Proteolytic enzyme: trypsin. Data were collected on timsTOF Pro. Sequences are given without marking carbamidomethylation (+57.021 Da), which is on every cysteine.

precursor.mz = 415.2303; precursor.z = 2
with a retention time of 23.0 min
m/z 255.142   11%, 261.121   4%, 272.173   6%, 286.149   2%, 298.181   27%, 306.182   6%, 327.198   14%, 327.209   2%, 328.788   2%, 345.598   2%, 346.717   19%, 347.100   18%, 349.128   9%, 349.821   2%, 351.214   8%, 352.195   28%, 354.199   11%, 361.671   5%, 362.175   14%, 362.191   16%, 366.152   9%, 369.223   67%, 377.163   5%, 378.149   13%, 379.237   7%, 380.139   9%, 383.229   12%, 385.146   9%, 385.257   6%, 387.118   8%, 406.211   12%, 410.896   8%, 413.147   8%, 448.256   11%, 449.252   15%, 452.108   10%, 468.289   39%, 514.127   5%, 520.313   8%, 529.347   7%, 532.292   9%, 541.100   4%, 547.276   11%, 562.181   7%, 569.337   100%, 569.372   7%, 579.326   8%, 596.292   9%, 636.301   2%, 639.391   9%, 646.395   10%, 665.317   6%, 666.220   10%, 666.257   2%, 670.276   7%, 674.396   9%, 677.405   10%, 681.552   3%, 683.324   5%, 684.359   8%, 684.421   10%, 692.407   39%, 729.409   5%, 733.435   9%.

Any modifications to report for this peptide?
Yes, the peptide carries oxidation on M1.

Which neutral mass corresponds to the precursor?
The m/z less the proton mass (1.00728), all multiplied by 2, is 828.446 Da.

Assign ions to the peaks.
272.173 -> y2; 369.223 -> y3; 468.289 -> y4; 569.337 -> y5; 362.175 -> b3; 255.142 -> y2-NH3; 351.214 -> y3-H2O; 352.195 -> y3-NH3

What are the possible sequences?
M[+15.9949]LTVPPR
Est. probability: 99%
Next best: -